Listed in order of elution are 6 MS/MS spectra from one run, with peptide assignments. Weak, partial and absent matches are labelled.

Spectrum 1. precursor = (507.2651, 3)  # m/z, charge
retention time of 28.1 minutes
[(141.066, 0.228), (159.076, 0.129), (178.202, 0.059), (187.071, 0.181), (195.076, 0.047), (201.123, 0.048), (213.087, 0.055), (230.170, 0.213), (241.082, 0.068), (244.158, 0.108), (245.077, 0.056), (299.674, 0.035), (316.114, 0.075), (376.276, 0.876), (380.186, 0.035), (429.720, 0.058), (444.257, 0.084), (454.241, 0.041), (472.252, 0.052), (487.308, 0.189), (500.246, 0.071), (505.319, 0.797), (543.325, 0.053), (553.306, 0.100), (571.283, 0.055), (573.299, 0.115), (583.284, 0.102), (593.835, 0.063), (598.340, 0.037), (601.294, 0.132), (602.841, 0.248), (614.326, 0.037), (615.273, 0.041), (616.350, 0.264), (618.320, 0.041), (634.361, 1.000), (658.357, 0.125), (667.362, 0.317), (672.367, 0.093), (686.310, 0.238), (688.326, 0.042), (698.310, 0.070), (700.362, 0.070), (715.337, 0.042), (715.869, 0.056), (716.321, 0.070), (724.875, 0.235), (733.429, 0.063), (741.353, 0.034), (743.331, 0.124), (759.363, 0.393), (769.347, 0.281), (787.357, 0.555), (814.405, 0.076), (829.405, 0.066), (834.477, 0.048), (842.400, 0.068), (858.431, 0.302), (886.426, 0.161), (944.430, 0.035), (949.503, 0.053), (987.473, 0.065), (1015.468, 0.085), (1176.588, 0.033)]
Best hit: ADEVRDTVEEK[TMT6plex]
Match confidence: very high, 99%
Could also be: nothing close
Mods: a TMT 6/10/11-plex tag on K11 | Calculated mass: 1518.7729 Da | Explained intensity: 78%
Ion assignments: {"y1": 376.28, "y2": 505.32, "y3": 634.36, "y4": 733.43, "y5": 834.48, "y6": 949.50, "y7++": 553.31, "y8++": 602.84, "y9++": 667.36, "y10++": 724.88, "b2": 187.07, "b3": 316.11, "b5": 571.28, "b6": 686.31, "b7": 787.36, "b8": 886.43, "b9": 1015.47, "y2-H2O": 487.31, "y2-H2O++": 244.16, "y3-H2O": 616.35, "y8-H2O++": 593.84, "y9-H2O++": 658.36, "y10-H2O++": 715.87, "b7-H2O": 769.35, "a2": 159.08, "a7": 759.36, "a8": 858.43, "a9": 987.47, "internal TV": 201.12, "internal DE": 245.08, "internal VRDT": 472.25, "internal DEVR": 500.25, "cleaved tag": 230.17}

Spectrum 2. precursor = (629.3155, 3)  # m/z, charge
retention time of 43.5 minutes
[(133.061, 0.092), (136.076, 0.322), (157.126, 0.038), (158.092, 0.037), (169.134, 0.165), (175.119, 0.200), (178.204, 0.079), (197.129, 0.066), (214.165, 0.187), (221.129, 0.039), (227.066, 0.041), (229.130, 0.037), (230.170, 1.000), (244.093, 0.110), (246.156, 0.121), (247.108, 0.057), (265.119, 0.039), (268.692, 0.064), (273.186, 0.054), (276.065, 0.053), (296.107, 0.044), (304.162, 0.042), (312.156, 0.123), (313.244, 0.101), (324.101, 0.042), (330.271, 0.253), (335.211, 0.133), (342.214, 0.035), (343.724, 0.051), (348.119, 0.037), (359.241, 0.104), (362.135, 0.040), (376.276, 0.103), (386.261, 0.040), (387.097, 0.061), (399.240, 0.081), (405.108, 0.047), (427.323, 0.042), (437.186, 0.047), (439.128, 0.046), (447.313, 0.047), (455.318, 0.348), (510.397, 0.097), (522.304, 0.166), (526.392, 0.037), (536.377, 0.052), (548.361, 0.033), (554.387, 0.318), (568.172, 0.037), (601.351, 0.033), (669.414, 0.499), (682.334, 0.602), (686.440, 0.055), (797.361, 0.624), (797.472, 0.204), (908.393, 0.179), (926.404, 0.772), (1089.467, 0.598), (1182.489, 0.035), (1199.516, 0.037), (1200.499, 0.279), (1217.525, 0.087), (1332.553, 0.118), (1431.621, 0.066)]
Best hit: K[TMT6plex]PVDQYEDC[Carbamidomethyl]YLAR
Match confidence: very high, 98%
Could also be: nothing close
Mods: a TMT 6/10/11-plex tag on K1 and carbamidomethylation on C9 | Calculated mass: 1884.9243 Da | Explained intensity: 86%
Ion assignments: {"y1": 175.12, "y2": 246.16, "y3": 359.24, "y4": 522.30, "y5": 682.33, "y6": 797.36, "y7": 926.40, "y8": 1089.47, "y9": 1217.53, "y10": 1332.55, "y11": 1431.62, "b2": 455.32, "b3": 554.39, "b4": 669.41, "b4++": 335.21, "b5": 797.47, "b5++": 399.24, "y1-NH3": 158.09, "y2-NH3": 229.13, "y3-NH3": 342.21, "y7-H2O": 908.39, "y9-H2O": 1199.52, "y9-NH3": 1200.50, "b3-H2O": 536.38, "b3-H2O++": 268.69, "a1": 330.27, "a2": 427.32, "a3": 526.39, "internal PV-CO": 169.13, "internal PV": 197.13, "internal DQ": 244.09, "internal DC[Carbamidomethyl]": 276.07, "internal C[Carbamidomethyl]Y-CO": 296.11, "internal PVD": 312.16, "internal C[Carbamidomethyl]Y": 324.10, "internal EDC[Carbamidomethyl]-H2O": 387.10, "internal EDC[Carbamidomethyl]": 405.11, "internal C[Carbamidomethyl]YL": 437.19, "internal DC[Carbamidomethyl]Y": 439.13, "internal YEDC[Carbamidomethyl]": 568.17, "imm(Y)": 136.08, "cleaved tag": 230.17}

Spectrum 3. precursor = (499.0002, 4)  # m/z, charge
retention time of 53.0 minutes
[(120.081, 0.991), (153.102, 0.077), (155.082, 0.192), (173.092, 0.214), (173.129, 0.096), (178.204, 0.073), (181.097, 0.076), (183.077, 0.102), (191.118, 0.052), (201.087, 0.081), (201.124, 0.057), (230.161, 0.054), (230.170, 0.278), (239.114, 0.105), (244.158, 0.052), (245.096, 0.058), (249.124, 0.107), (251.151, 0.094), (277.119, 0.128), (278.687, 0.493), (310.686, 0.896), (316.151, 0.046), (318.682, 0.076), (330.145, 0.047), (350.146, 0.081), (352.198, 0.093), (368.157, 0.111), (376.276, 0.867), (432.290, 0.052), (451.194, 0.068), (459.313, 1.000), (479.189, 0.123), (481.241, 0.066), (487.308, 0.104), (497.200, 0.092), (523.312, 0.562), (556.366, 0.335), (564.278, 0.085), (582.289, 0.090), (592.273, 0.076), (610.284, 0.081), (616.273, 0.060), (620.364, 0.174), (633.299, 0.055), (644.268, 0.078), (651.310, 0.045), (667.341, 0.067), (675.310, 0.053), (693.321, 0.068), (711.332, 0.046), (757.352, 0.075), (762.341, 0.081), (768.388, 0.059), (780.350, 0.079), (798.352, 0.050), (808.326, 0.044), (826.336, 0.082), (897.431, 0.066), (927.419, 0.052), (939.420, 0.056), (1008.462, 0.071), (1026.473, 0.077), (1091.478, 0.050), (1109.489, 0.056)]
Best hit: EAFEETHLTSLDPM[Oxidation]K[TMT6plex]
Match confidence: moderate, 70%
Could also be: nothing close
Ion assignments: {"y1": 376.28, "y2": 523.31, "y3": 620.36, "y3++": 310.69, "b2": 201.09, "y2-CH4SO": 459.31, "y3-CH4SO": 556.37, "y3-CH4SO++": 278.69, "b2-H2O": 183.08, "b3-H2O": 330.15, "b7-H2O": 826.34, "b8-H2O": 939.42, "a2": 173.09, "internal SL-CO": 173.13, "internal SL": 201.12, "internal TH": 239.11, "internal PM[Oxidation]": 245.10, "internal FE-CO": 249.12, "internal HL": 251.15, "internal FE": 277.12, "internal SLD": 316.15, "internal ETH-H2O": 350.15, "internal THL": 352.20, "internal ETH": 368.16, "internal ETHL": 481.24, "internal EETH": 497.20, "imm(F)": 120.08, "cleaved tag": 230.17}

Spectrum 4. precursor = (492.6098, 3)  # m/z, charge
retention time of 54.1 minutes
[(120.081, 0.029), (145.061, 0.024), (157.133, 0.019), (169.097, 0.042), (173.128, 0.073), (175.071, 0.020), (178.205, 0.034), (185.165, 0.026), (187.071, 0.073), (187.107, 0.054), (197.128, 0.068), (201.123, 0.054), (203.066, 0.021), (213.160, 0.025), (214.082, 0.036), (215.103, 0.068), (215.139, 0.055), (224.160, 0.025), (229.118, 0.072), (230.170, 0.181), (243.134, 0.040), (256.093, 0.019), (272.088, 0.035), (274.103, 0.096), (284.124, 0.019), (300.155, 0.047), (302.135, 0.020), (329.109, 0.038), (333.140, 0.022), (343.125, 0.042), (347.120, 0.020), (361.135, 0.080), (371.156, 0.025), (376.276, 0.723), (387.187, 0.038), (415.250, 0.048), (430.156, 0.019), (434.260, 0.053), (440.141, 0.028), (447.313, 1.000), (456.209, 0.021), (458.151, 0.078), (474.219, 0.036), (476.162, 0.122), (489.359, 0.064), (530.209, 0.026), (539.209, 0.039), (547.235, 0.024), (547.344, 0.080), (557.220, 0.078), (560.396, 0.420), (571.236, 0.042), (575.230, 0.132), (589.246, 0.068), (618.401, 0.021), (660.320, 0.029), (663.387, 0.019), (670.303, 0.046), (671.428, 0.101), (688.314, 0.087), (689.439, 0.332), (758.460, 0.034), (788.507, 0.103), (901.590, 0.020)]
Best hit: VDSSGEIVELAK[TMT6plex]
Match confidence: very high, 99%
Could also be: nothing close
Mods: a TMT 6/10/11-plex tag on K12 | Calculated mass: 1474.8082 Da | Explained intensity: 77%
Ion assignments: {"y1": 376.28, "y2": 447.31, "y2++": 224.16, "y3": 560.40, "y4": 689.44, "y5": 788.51, "y6": 901.59, "b2": 215.10, "b3": 302.14, "b6": 575.23, "b7": 688.31, "y4-H2O": 671.43, "b3-H2O": 284.12, "b4-H2O": 371.16, "b6-H2O": 557.22, "b7-H2O": 670.30, "a2": 187.11, "a6": 547.24, "a7": 660.32, "internal SG": 145.06, "internal SS": 175.07, "internal IV-CO": 185.17, "internal GE": 187.07, "internal VE-CO": 201.12, "internal DS": 203.07, "internal IV": 213.16, "internal EI-CO": 215.14, "internal VE": 229.12, "internal EI": 243.13, "internal SGE-H2O": 256.09, "internal SGE": 274.10, "internal GEI": 300.16, "internal DSSG": 347.12, "internal SSGE": 361.14, "internal SGEI": 387.19, "cleaved tag": 230.17}

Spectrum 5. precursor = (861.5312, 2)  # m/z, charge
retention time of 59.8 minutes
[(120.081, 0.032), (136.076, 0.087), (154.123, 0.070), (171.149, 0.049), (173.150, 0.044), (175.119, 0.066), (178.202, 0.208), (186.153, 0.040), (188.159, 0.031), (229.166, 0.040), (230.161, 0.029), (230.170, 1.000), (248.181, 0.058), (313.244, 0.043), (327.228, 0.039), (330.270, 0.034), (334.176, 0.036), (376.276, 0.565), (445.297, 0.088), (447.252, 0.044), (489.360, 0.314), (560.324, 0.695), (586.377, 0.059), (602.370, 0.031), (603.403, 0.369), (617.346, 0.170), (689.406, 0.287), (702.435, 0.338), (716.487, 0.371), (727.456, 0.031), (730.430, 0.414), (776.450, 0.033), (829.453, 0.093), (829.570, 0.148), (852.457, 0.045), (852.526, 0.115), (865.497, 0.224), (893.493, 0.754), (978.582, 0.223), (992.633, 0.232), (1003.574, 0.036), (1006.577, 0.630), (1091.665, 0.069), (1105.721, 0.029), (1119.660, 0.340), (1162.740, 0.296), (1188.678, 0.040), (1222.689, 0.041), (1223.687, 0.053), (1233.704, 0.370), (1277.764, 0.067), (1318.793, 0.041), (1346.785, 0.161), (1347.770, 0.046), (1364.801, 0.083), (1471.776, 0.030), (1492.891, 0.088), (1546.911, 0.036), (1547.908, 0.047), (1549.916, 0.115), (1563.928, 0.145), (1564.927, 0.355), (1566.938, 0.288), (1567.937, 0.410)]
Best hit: K[TMT6plex]SDGIYIINLK[TMT6plex]
Match confidence: high, 95%
Could also be: [TMT6plex]-KSDGIYIINLK[TMT6plex] (very low, 5%)
Mods: a TMT 6/10/11-plex tag on K1 and a TMT 6/10/11-plex tag on K11 | Calculated mass: 1721.0493 Da | Explained intensity: 74%
Ion assignments for the leading candidate: {"y1": 376.28, "y2": 489.36, "y3": 603.40, "y4": 716.49, "y5": 829.57, "y6": 992.63, "y7": 1105.72, "y8": 1162.74, "y9": 1277.76, "y10": 1364.80, "b2": 445.30, "b3": 560.32, "b4": 617.35, "b5": 730.43, "b6": 893.49, "b6++": 447.25, "b7": 1006.58, "b8": 1119.66, "b9": 1233.70, "b10": 1346.79, "y3-NH3": 586.38, "y10-NH3": 1347.77, "a1": 330.27, "a5": 702.44, "a6": 865.50, "a7": 978.58, "a8": 1091.67, "a10": 1318.79, "prec-H2O++": 852.53, "internal GIY": 334.18, "imm(Y)": 136.08, "cleaved tag": 230.17}

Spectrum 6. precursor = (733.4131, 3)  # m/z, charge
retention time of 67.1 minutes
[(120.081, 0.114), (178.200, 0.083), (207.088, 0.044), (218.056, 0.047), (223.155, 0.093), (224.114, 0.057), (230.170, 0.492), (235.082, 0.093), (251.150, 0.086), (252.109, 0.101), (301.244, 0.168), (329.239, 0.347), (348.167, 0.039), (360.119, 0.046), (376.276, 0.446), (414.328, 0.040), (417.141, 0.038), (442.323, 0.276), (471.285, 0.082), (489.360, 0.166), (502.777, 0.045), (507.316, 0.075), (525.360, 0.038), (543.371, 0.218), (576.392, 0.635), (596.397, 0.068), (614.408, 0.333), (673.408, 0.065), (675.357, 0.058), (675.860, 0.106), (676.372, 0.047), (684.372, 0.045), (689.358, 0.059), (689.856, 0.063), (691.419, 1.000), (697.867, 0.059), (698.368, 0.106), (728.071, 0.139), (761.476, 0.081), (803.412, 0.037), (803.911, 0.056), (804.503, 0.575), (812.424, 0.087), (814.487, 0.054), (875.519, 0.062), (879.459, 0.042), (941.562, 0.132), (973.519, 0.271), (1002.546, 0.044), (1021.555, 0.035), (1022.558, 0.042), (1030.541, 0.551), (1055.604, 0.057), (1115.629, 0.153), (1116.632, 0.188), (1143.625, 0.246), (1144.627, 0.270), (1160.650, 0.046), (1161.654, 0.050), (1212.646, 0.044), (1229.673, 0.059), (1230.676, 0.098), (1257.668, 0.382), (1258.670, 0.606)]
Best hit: [TMT6plex]-VITAFN[Ammonia-loss]DGLNHLDSLK[TMT6plex]
Match confidence: low, 50%
Could also be: nothing close
Ion assignments: {"y1": 376.28, "y2": 489.36, "y3": 576.39, "y4": 691.42, "y5": 804.50, "y6": 941.56, "y6++": 471.29, "y7": 1055.60, "b1": 329.24, "b2": 442.32, "b3": 543.37, "b4": 614.41, "b5": 761.48, "b7": 973.52, "b8": 1030.54, "b9": 1143.63, "b10": 1257.67, "b11++": 697.87, "y4-H2O": 673.41, "b3-H2O": 525.36, "b4-H2O": 596.40, "b11-NH3++": 689.36, "b13-NH3++": 803.41, "a1": 301.24, "a2": 414.33, "a8": 1002.55, "a9": 1115.63, "a10": 1229.67, "internal HL-CO": 223.16, "internal NH-CO": 224.11, "internal HL": 251.15, "internal NH": 252.11, "internal FN[Ammonia-loss]D": 360.12, "internal FN[Ammonia-loss]DG": 417.14, "imm(F)": 120.08, "cleaved tag": 230.17, "b11-NH3++ isotope": 689.86, "b13-NH3++ isotope": 803.91, "a9 isotope": 1116.63, "b9 isotope": 1144.63}

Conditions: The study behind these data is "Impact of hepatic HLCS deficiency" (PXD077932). The sample comes from Mus musculus. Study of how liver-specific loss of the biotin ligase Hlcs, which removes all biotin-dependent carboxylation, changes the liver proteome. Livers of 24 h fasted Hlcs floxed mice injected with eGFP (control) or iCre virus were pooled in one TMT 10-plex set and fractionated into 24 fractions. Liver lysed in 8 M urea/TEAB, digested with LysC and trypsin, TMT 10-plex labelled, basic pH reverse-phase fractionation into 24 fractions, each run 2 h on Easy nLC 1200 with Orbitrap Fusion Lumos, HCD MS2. Experimental condition: run type: fraction series; material: liver; genotype: Hlcs floxed; time: 24 h fasted; tmt mix: eGFP-injected control and iCre-injected Hlcs liver knockout; fraction: 10. enzyme=trypsin. For these measurements the instrument was Orbitrap Fusion Lumos and fragmentation was done by HCD.